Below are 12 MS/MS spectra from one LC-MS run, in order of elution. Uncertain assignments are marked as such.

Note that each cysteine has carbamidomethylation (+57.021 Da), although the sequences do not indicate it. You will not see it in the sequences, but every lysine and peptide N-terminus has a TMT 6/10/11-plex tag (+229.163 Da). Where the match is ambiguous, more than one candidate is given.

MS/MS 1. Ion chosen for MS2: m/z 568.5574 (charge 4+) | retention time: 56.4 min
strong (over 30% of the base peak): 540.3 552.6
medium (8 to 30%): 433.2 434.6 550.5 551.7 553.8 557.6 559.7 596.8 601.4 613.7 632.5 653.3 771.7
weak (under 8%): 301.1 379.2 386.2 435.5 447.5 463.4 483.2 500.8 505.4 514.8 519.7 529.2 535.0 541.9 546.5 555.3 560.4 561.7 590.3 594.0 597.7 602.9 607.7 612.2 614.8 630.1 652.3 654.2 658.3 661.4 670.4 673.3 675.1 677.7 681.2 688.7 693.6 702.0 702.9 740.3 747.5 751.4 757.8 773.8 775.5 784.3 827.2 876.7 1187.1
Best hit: VGPP[Oxidation]GPSGNAGPP[Oxidation]GPP[Oxidation]GPAGK, favoured; alternatively VGPPGP[Oxidation]SGNAGPP[Oxidation]GPP[Oxidation]GPAGK, outside chance
Measured neutral mass: 2270.200 Da
Peak assignments, assuming the first:
ion	m/z
y2+	433.2
y7++	434.6
b3+	483.2
b10++	540.3
y11++	596.8
y4+	601.4
y12++	632.5
b5+	653.3
b5+ isotope	654.2
y6+	771.7

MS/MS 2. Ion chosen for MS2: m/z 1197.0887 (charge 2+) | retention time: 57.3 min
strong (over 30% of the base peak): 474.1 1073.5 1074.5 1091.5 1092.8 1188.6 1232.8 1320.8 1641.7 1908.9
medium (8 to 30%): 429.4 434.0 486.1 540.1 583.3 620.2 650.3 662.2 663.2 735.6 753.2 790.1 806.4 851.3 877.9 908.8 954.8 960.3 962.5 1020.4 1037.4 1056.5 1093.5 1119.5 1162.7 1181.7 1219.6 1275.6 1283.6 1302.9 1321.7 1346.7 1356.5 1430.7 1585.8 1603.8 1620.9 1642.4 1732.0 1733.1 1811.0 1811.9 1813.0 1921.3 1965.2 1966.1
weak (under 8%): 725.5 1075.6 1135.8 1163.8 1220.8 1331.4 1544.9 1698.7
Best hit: GAAGPP[Oxidation]GPP[Oxidation]GAAGTP[Oxidation]GLQGMP[Oxidation]GER, favoured
Measured neutral mass: 2392.163 Da
Peak assignments:
ion	m/z
b3+	429.4
y4+	474.1
b4+	486.1
b5+	583.3
y6+	662.2
a7+	725.5
b7-H2O+	735.6
b7+	753.2
y7+	790.1
y20++	954.8
y9+	960.3
b10+	1020.4
y10-NH3+	1056.5
y10+	1073.5
b11+	1091.5
b12+	1162.7
b12+ isotope	1163.8
b13+	1219.6
b13+ isotope	1220.8
y13+ or b14-H2O+	1302.9
b14+	1320.8
b14+ isotope	1321.7
y14-NH3+	1356.5
y15+	1430.7
b17-H2O+	1585.8
b17+	1603.8
b18+	1732.0
b18+ isotope	1733.1
y19+	1811.0

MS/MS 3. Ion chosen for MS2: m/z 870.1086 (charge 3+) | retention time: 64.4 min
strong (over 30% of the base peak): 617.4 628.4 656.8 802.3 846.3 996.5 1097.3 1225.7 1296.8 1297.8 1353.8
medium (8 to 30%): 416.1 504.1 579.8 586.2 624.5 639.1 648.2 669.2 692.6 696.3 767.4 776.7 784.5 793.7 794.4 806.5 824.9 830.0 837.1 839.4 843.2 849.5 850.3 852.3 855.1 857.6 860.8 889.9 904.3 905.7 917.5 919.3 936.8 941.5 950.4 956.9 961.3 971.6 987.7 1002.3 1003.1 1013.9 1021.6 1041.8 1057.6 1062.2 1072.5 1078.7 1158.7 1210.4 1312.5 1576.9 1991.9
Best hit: GEP[Oxidation]GPP[Oxidation]GPAGFAGPP[Oxidation]GADGQP[Oxidation]GAK, uncertain; alternatively GEP[Oxidation]GPPGP[Oxidation]AGFAGPP[Oxidation]GADGQP[Oxidation]GAK, outside chance
Measured neutral mass: 2607.304 Da
Peak assignments, assuming the first:
ion	m/z
b2+	416.1
y10++	579.8
b4+	586.2
y4+	617.4
y11++	628.4
y12++	656.8
y13++	692.6
y6-H2O+	784.5
y15++	794.4
y6+	802.3
y16++	830.0
b17++	846.3
b18++	904.3
y7+	917.5
b8+	950.4
y8-NH3+	971.6
b20-H2O++	987.7
b20++	996.5
y20-H2O++	1003.1
b9+	1021.6
b10+	1078.7
y22++	1097.3
y10+	1158.7
b11+	1225.7
b12+	1296.8
b12+ isotope	1297.8
y12+	1312.5
b13+	1353.8
b20+	1991.9

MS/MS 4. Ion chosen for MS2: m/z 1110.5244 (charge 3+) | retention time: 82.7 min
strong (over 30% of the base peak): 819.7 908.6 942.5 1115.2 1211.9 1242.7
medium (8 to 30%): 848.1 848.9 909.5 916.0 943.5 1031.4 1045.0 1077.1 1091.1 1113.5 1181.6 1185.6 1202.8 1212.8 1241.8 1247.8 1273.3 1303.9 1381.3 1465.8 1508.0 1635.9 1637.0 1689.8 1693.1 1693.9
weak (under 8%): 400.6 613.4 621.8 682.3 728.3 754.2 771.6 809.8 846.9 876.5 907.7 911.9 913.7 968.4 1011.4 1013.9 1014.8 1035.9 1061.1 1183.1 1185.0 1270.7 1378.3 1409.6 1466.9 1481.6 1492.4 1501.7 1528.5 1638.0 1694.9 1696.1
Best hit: GLP[Oxidation]GP[Oxidation]PGAP[Oxidation]GPQGFQGPP[Oxidation]GEP[Oxidation]GEPGASGP[Oxidation]MGPR, outside chance; alternatively GLP[Oxidation]GPP[Oxidation]GAP[Oxidation]GPQGFQGP[Oxidation]PGEP[Oxidation]GEPGASGP[Oxidation]MGPR, outside chance; alternatively GLP[Oxidation]GP[Oxidation]PGAP[Oxidation]GPQGFQGP[Oxidation]PGEP[Oxidation]GEP[Oxidation]GASGPMGPR, outside chance
Measured neutral mass: 3328.551 Da
Peak assignments, assuming the first:
ion	m/z
y6-NH3+	613.4
y17++	819.7
y18++	848.1
b8+	908.6
b8+ isotope	909.5
y19++	911.9
y10+	942.5
y10+ isotope	943.5
b20++	1045.0
b23-H2O++	1185.6
y25-H2O++	1202.8
y25++	1211.9
y13+	1241.8
b24++	1242.7
b12+	1303.9
y31++	1465.8
b30-H2O++	1492.4
b14+	1508.0
b15+	1635.9
b15+ isotope	1637.0
b16+	1693.1
b16+ isotope	1693.9

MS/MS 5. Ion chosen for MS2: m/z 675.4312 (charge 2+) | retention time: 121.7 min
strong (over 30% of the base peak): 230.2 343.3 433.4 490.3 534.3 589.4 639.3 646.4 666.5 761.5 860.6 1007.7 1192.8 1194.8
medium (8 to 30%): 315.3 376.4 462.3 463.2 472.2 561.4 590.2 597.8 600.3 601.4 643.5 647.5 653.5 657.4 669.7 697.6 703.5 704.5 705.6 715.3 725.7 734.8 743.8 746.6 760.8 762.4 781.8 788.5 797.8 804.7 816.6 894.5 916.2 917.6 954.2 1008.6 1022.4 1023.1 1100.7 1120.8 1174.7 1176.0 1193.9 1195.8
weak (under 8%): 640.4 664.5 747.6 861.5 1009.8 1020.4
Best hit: LFVGGLTGK, secure
Calculated monoisotopic mass: 1348.8484 Da; Matched intensity: 57%; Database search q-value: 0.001; Organism: Homo sapiens; Measured neutral mass: 1348.848 Da
Peak assignments:
ion	m/z
a1+	315.3
b1+	343.3
y1+	376.4
y2+	433.4
a2+	462.3
b2+	490.3
y3+	534.3
a3+	561.4
b3+	589.4
b3+ isotope	590.2
b4+	646.4
y4+	647.5
precursor-H2O++	666.5
b5+	703.5
y5+	704.5
y5+ isotope	705.6
y6+	761.5
y6+ isotope	762.4
a6+	788.5
b6+	816.6
y7+	860.6
y7+ isotope	861.5
b7+	917.6
y8+	1007.7
y8+ isotope	1008.6

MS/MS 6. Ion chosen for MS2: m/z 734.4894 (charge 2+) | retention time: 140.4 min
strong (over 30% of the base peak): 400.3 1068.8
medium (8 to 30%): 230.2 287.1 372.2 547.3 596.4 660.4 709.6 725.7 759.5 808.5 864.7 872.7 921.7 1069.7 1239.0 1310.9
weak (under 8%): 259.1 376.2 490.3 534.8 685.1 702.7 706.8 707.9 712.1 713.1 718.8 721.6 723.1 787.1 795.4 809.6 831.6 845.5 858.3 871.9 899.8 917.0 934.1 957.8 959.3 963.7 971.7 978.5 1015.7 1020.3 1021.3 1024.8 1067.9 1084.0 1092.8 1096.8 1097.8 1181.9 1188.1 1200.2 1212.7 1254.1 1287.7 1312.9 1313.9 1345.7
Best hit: GIPVLVLGNK, secure
Calculated monoisotopic mass: 1466.9590 Da; Matched intensity: 66%; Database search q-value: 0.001; Measured neutral mass: 1466.964 Da
Peak assignments:
ion	m/z
b1+	287.1
a2+	372.2
y1+	376.2
b2+	400.3
y2+	490.3
y3+	547.3
b4+	596.4
y4+	660.4
b5+	709.6
precursor-H2O++	725.7
y5+	759.5
b6+	808.5
b6+ isotope	809.6
y6+	872.7
b7+	921.7
y7+	971.7
b8+	978.5
y8+	1068.8
y8+ isotope	1069.7
b9+	1092.8
y9+	1181.9

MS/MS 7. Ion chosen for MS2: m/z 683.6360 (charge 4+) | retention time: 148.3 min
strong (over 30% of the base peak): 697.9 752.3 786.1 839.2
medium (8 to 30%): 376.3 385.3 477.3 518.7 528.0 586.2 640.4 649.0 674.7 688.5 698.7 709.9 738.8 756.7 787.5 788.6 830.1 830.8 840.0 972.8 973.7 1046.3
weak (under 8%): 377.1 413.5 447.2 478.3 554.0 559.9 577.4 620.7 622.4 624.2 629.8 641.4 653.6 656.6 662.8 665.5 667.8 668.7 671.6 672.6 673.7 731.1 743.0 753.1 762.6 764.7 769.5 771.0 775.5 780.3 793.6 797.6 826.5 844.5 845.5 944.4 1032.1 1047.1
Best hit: HICTGPHAFLLVTPLGFYTK picked at isotope +1, secure
Calculated monoisotopic mass: 2729.5133 Da; Matched intensity: 61%; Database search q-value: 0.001; Organism: Homo sapiens; Measured neutral mass: 2730.515 Da (M+1 peak)
Peak assignments:
ion	m/z
y1+	376.3
y1+ isotope	377.1
y2+	477.3
y2+ isotope	478.3
y7++	528.0
y3+ or b3+	640.4
b16+++	649.0
b17+++ or y17+++	697.9
b11++	738.8
b18+++	752.3
y4-H2O+	769.5
b19+++	786.1
y4+	787.5
b12++	788.6
y5-H2O+	826.5
b13-H2O++	830.1
b13++	839.2
y5+	844.5
y5+ isotope	845.5
b16++	972.8
y17++ or b17++	1046.3

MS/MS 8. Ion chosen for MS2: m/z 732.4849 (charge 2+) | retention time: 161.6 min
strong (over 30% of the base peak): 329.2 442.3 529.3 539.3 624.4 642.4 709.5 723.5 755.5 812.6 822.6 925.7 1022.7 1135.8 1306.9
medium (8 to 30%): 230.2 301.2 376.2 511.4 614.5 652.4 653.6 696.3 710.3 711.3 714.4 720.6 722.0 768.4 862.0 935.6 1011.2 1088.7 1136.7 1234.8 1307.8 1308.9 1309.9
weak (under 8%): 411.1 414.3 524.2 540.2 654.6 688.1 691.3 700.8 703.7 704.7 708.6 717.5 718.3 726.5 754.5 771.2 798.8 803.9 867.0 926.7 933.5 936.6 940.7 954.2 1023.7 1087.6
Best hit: VISIIGLYK, secure
Calculated monoisotopic mass: 1462.9529 Da; Matched intensity: 72%; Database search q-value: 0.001; Organism: Homo sapiens; Measured neutral mass: 1462.955 Da
Peak assignments:
ion	m/z
a1+	301.2
b1+	329.2
y1+	376.2
a2+	414.3
b2+	442.3
b3-H2O+	511.4
b3+	529.3
y2+	539.3
y2+ isotope	540.2
b4-H2O+	624.4
b4+	642.4
y3+	652.4
y3+ isotope	653.6
y4+	709.5
y4+ isotope	710.3
precursor-H2O++	723.5
b5+	755.5
b6+	812.6
y5+	822.6
b7+	925.7
b7+ isotope	926.7
y6+	935.6
y6+ isotope	936.6
y7+	1022.7
y7+ isotope	1023.7
b8+	1088.7
y8+	1135.8
y8+ isotope	1136.7

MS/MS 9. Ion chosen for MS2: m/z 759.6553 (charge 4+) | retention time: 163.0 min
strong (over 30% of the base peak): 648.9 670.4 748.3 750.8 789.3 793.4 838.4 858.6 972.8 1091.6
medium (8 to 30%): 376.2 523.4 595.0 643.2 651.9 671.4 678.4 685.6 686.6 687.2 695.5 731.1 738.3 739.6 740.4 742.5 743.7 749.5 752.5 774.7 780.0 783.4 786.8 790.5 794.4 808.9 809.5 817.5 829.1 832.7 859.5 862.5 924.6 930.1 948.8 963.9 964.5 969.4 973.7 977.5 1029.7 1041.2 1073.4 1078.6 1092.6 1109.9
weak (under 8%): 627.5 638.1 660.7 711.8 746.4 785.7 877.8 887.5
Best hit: AYTIDPSNPMVLNHLANHFFFK picked at isotope +1, favoured; alternatively AYTIDPSN[Deamidated]PMVLNHLANHFFFK, outside chance
Measured neutral mass: 3034.592 Da (M+1 peak)
Peak assignments, assuming the first:
ion	m/z
y1+	376.2
y2+	523.4
y14+++	648.9
y3+	670.4
y3+ isotope	671.4
b4+	678.4
y9++	695.5
y17+++	748.3
b19+++	789.3
b5+	793.4
b5+ isotope	794.4
y11++	808.9
y4+	817.5
b20+++	838.4
y12++	858.6
b21+++	887.5
b15++	948.8
y14++	972.8
b7+	977.5
y15++	1029.7
b17++	1041.2
y16++	1073.4
b8+	1091.6
b8+ isotope	1092.6
b18++	1109.9

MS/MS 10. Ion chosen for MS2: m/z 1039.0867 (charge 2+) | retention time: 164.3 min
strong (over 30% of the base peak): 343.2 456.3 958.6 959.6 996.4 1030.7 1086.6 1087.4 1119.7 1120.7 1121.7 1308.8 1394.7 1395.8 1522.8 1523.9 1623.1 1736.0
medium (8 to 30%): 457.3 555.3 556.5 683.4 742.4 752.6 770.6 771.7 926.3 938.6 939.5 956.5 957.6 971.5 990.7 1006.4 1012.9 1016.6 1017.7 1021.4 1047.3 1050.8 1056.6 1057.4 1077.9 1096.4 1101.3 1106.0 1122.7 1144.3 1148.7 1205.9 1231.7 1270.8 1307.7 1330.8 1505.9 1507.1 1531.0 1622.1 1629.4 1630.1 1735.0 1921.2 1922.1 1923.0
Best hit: ILVQSWYPITVATNSR, probable
Calculated monoisotopic mass: 2076.1571 Da; Matched intensity: 41%; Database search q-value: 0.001; Organism: Homo sapiens; Measured neutral mass: 2076.159 Da
Peak assignments:
ion	m/z
b1+	343.2
b2+	456.3
b2+ isotope	457.3
b3+	555.3
b4+	683.4
b5-H2O+	752.6
b5+	770.6
b5+ isotope	771.7
b6-H2O+	938.6
b6-H2O+ isotope	939.5
b6+	956.5
b6+ isotope	957.6
y9+	958.6
y9+ isotope	959.6
b7+	1119.7
b7+ isotope	1120.7
y11+	1307.7
y12+	1394.7
y13-NH3+	1505.9
y13-NH3+ isotope	1507.1
y13+	1522.8
y15+	1735.0

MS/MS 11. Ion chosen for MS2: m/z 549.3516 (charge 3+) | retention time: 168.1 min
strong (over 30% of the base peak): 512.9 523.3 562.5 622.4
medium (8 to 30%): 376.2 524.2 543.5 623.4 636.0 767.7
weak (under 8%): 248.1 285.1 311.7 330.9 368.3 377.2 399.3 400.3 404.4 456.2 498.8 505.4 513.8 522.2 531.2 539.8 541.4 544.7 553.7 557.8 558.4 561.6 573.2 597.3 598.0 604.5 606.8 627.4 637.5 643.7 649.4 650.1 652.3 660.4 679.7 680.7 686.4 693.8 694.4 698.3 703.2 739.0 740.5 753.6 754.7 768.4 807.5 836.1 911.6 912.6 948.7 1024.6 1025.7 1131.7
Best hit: GVLQLGNIVFK, secure
Calculated monoisotopic mass: 1645.0333 Da; Matched intensity: 73%; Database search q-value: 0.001; Organism: Homo sapiens; Measured neutral mass: 1645.033 Da
Peak assignments:
ion	m/z
y1+	376.2
y1+ isotope	377.2
b7++	456.2
b8++	512.9
y2+	523.3
y2+ isotope	524.2
precursor-H2O+++	543.5
b9++	562.5
y3-H2O+	604.5
y3+	622.4
y3+ isotope	623.4
b4+	627.4
b10++	636.0
b5+	740.5
b7+	911.6
b7+ isotope	912.6
b8+	1024.6
b8+ isotope	1025.7

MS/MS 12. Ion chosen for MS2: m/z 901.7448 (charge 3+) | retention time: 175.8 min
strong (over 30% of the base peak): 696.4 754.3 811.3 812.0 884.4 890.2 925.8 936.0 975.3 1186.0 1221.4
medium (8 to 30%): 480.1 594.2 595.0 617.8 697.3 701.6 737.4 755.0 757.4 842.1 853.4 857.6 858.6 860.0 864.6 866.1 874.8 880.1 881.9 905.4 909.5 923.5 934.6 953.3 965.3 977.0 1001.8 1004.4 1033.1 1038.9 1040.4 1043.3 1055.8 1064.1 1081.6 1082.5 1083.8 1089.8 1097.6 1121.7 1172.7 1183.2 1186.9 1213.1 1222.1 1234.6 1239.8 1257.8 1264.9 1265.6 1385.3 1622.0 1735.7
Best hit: FSTMPFM[Oxidation]FCNINN[Deamidated]VCNFASR, uncertain; alternatively FSTMPFM[Oxidation]FCNINNVCNFASR picked at isotope +1, outside chance; alternatively FSTMPFM[Oxidation]FCNIN[Deamidated]NVCNFASR, outside chance
Organism: Homo sapiens; Measured neutral mass: 2702.213 Da
Peak assignments, assuming the first:
ion	m/z
y4+	480.1
y5+	594.2
b4+	696.4
b4+ isotope	697.3
y6-NH3+	737.4
y6+	754.3
b10++	755.0
b11++	811.3
y7+	853.4
b13++	925.8
b14++	975.3
y16++	1004.4
b15++	1055.8
b17++	1186.0
b18++	1221.4
b8+	1234.6
b12+	1735.7

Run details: Organism(s): Homo sapiens. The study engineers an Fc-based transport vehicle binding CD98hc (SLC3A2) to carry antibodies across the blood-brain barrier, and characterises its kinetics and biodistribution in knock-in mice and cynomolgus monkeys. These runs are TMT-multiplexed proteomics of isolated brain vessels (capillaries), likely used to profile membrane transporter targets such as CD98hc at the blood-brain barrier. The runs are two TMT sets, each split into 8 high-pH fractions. Brain capillaries lysed in DDM buffer, sonicated, reduced/alkylated, TCA-precipitated, LysC/trypsin digested, TMT 10-plex labelled, pooled, high-pH reversed-phase fractionated into 8 fractions; LC-MS2/MS3 on Orbitrap Fusion. The digestion used trypsin. Spectra were acquired by CID fragmentation; the instrument was Orbitrap Fusion. Fragment m/z values are accurate only to about 0.5.